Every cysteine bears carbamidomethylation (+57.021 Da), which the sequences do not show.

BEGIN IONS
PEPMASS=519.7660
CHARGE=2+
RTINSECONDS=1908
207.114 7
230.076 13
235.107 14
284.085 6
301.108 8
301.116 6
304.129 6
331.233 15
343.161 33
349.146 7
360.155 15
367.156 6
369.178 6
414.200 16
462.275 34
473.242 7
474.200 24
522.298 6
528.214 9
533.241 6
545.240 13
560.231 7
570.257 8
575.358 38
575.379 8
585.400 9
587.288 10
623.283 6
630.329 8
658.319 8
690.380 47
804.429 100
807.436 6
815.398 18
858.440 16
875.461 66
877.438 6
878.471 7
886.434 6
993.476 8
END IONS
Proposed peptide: YANDIMLAK (prob. 99%)
Modified residues: none
Error: -4.0 ppm
Backbone bonds with an ion: 6 of 8
Source protein: Fructose-1,6-bisphosphate aldolase (CCNA_03360, A0A0H3CBD8)
Protein positions: 56-64
Organism: Caulobacter vibrioides
Fragment assignments: 331.233 y(3), 462.275 y(4), 575.358 y(5), 690.380 y(6), 804.429 y(7), 875.461 y(8), 235.107 b(2), 349.146 b(3), 858.440 y(8)-NH3, 560.231 b(5)-NH3, 207.114 a(2), 230.076 internal ND, 301.116 internal AND, 343.161 internal NDI, 360.155 internal DIM, 414.200 internal ANDI, 473.242 internal DIML, 474.200 internal NDIM

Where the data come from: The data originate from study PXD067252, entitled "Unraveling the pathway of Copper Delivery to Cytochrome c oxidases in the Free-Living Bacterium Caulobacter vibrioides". organism=Caulobacter vibrioides NA1000. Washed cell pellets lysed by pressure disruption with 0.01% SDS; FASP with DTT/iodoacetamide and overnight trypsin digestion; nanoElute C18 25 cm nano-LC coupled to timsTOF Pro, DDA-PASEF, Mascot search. Experimental condition: strain: NA1000; material: whole cells. Proteolysis was carried out with trypsin. Run on timsTOF Pro.